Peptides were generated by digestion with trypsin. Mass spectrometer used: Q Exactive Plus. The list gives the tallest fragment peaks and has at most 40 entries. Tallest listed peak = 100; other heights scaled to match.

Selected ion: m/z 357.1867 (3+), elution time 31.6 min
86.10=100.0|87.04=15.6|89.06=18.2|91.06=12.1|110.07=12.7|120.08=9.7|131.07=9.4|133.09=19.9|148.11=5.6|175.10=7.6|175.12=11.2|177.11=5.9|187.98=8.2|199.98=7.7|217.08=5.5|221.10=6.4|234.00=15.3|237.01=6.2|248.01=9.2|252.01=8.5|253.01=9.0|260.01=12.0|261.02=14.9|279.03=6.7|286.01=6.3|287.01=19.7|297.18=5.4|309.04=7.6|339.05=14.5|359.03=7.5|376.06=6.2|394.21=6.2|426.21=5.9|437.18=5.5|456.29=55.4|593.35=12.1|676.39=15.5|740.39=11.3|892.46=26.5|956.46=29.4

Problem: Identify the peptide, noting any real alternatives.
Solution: ISEM[Oxidation]HPALR (0.99)

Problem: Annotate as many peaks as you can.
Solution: 86.10 = imm(L/I); 456.29 = y4; 956.46 = y8; 892.46 = y8-CH4SO; 676.39 = y6-CH4SO; 110.07 = imm(H); 593.35 = y5; 740.39 = y6; 175.12 = y1; 426.21 = y7-H2O++; 217.08 = internal SE; 297.18 = y5++

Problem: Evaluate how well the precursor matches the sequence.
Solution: m/z calculated: 357.1868. Resulting error: -0.3 ppm.

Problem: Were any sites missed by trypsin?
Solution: Zero missed sites.

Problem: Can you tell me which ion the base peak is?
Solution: The ion imm(L/I) gives the peak at m/z 86.10; it corresponds to the immonium ion of leucine or isoleucine.